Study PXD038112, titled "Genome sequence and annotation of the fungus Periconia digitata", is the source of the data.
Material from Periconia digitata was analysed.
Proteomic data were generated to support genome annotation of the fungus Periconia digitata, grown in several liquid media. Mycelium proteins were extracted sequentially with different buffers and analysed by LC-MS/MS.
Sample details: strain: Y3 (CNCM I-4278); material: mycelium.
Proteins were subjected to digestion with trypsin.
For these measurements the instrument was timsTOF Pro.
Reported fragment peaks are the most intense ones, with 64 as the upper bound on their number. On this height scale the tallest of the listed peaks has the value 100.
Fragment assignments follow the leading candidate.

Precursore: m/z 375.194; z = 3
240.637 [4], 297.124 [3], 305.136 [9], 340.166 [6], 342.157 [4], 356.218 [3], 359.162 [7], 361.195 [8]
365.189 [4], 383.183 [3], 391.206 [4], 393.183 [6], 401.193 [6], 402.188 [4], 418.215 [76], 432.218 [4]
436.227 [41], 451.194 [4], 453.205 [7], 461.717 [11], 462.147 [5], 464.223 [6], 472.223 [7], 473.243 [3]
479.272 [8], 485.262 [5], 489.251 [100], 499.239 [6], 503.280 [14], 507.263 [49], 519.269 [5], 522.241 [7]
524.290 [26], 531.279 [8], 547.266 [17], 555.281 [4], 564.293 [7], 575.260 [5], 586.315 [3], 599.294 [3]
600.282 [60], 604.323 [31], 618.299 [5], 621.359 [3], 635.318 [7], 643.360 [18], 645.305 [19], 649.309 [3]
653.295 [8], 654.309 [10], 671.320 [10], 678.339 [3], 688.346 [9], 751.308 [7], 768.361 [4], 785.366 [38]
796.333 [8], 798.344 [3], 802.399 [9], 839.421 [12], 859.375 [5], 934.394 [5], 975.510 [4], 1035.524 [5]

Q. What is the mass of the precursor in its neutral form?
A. It is 1122.560 Da, since (m/z − 1.00728) × 3 gives that value.

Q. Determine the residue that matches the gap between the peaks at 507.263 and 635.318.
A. Measured gap 128.055 versus residue mass 128.059: a match to glutamine (Q).

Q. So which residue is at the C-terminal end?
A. The residue is arginine (R).

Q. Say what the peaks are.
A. [(361.195, "y2"), (418.215, "y3"), (489.251, "y4"), (688.346, "y6"), (436.227, "b4"), (507.263, "b5"), (635.318, "b6"), (401.193, "y3-NH3"), (472.223, "y4-NH3"), (600.282, "y5-NH3"), (671.320, "y6-NH3"), (785.366, "y7-NH3"), (393.183, "y7-NH3²⁺"), (461.717, "y8-NH3²⁺"), (618.299, "b6-NH3"), (365.189, "internal IHN")]

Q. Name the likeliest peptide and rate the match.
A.
1. AIHNAQAGWR (prob. 0.99)